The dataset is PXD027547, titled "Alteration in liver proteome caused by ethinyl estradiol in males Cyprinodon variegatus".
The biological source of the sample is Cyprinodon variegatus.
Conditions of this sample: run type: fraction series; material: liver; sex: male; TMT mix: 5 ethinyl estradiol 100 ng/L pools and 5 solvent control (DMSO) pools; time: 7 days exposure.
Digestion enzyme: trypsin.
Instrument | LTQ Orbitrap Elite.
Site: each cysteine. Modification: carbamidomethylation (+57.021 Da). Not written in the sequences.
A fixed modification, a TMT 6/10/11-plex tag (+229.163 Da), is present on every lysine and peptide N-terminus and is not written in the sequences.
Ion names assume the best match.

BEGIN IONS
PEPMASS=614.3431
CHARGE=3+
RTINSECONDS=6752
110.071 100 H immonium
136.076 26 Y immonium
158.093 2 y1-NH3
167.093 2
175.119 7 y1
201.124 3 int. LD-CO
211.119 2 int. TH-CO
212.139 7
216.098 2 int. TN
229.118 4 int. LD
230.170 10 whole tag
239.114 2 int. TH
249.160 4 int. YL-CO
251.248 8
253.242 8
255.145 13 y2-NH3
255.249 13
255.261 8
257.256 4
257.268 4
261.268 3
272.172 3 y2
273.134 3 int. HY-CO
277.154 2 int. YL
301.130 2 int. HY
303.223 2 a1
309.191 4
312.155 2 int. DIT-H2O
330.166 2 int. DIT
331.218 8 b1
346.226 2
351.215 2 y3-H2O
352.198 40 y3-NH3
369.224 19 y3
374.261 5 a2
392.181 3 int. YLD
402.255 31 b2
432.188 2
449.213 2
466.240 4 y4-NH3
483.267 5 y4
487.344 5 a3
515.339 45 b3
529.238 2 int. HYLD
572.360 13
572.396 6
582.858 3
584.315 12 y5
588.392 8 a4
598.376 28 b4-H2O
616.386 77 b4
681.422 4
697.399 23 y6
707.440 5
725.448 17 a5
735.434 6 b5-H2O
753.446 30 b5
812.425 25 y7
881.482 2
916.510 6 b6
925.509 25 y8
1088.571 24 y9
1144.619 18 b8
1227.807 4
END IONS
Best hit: TALTHYLDITNPPR
Assignment confidence: confident, 99%
Modified residues: only the fixed ones
Elemental formula: C80[13C]4H134N21[15N]O24
Calculated monoisotopic mass: 1840.0046 Da
Bonds covered: 13 of 13
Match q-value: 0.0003
Stretches of unproven order: none